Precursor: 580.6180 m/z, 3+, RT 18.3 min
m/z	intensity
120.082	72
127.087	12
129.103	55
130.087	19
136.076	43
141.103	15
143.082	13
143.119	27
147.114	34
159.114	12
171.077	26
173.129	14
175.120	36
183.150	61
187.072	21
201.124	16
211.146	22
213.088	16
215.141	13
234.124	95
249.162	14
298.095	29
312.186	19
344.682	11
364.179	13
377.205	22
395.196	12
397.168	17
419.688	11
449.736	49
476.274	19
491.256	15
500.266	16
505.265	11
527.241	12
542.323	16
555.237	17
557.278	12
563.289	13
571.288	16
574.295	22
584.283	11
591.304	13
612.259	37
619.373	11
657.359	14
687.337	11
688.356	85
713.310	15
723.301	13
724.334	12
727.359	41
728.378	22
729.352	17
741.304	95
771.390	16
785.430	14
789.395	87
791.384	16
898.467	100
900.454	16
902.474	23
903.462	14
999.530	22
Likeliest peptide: HC[+57.0215]VSAGEPITPDVTEK
Reliability: 0.99
Modified residues: carbamidomethylation on C2; Precursor error: +7.2 ppm; Intensity explained: 39%; Cleavages seen: 12 of 15; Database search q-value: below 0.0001; Protein: Acyl-coenzyme A synthetase ACSM3, mitochondrial (ACSM3, Q53FZ2); Protein's organism: Homo sapiens; Observed mass: 1738.832 Da; Order taken from the database: H1-C2, S4-A5, T14-E15
Peak assignments: y(1)-18 at 129.103, y(1)-17 at 130.087, y(1) at 147.114, b(2) at 298.095, y(6)^2+ at 344.682, y(3) at 377.205, b(3) at 397.168, y(4) at 476.274, y(9)^2+ at 500.266, a(5) at 527.241, b(5) at 555.237, y(5) at 591.304, b(6) at 612.259, y(6) at 688.356, a(7) at 713.310, b(7)-18 at 723.301, b(7) at 741.304, y(7)-18 at 771.390, y(7) at 789.395, y(8) at 902.474, y(9) at 999.530

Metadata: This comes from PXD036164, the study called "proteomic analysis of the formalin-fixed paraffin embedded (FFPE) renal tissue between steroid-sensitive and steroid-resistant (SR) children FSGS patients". Organism of origin: Homo sapiens. Sample conditions: material: kidney biopsy, formalin-fixed paraffin-embedded; clinical group: focal segmental glomerulosclerosis (children). Proteins were digested with trypsin. These are HCD spectra acquired on Q Exactive HF.